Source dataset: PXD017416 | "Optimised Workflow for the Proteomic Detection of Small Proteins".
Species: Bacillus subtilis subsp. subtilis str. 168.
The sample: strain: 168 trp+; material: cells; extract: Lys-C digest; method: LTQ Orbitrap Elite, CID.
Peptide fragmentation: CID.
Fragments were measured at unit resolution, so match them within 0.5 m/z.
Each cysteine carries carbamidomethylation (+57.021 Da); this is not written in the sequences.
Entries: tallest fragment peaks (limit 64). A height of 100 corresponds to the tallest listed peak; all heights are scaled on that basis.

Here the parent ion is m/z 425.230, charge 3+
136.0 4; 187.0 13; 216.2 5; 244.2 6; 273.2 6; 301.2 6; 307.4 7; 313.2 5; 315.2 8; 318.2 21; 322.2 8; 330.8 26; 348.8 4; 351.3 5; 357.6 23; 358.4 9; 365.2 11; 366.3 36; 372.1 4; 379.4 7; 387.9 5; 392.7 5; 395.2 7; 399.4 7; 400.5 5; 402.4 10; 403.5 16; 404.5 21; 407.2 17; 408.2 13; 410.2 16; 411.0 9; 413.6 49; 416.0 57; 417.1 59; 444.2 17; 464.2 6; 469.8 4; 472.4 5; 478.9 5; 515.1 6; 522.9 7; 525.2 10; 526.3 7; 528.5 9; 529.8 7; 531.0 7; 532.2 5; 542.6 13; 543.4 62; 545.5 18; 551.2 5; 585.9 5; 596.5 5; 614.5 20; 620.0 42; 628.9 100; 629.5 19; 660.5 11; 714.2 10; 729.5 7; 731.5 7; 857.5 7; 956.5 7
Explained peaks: 318.2 y2 +K(+43.01)K | 417.1 y3 +V | 545.5 y4 +Q | 273.2 y4++ | 660.5 y5 +D | 330.8 y5++ | 731.5 y6 +A | 366.3 y6++ | 416.0 y7++ +V | 472.4 y8++ +L | 529.8 y9++ +D | 216.2 b2 +TN | 444.2 b4 +DL | 543.4 b5 +V | 614.5 b6 +A | 729.5 b7 +D | 365.2 b7++ | 857.5 b8 +Q | 956.5 b9 +V | 478.9 b9++ | 301.2 y2-NH3 | 313.2 b3-H2O | 525.2 b5-H2O
Possible sequences: {"TNDLVADQVK(+43.01)K": "85%"}
Chemical formula: C53H92N16O20; Explained intensity: 44%; Taxon: Bacillus subtilis; Observed mass: 1272.668 Da; Order not fixed by the main ion series: T1-N2, K10-K11